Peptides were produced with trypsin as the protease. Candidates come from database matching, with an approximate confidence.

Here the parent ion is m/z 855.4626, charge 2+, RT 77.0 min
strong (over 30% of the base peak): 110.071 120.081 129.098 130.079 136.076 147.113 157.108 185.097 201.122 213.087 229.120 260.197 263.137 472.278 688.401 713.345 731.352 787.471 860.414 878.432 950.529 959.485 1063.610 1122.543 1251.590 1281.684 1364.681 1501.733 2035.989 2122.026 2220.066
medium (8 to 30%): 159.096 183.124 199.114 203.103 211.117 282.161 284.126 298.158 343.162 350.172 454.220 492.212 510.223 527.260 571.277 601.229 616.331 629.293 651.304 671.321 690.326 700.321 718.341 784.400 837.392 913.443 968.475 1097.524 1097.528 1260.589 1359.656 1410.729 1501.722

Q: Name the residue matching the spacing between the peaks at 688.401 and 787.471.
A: Measured gap 99.070 versus residue mass 99.068: a match to valine (V).

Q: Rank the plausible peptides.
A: LSVESMLYVGTILER [almost certain, 99%]

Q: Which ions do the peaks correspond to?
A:
ion	m/z
Y immonium	136.076
y1-H2O	157.108
b2	201.122
b6-H2O	629.293
y6	688.401
y7	787.471
y8	950.529
y9	1063.610
y11	1281.684
y12	1410.729

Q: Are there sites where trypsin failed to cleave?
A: No site was missed.

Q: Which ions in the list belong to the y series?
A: y6, y7, y8, y9, y11 and y12.

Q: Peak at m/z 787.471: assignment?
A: The peak at m/z 787.471 comes from y7, that is, the last 7 residues (VGTILER), charge 1+.

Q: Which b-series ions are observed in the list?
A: b2.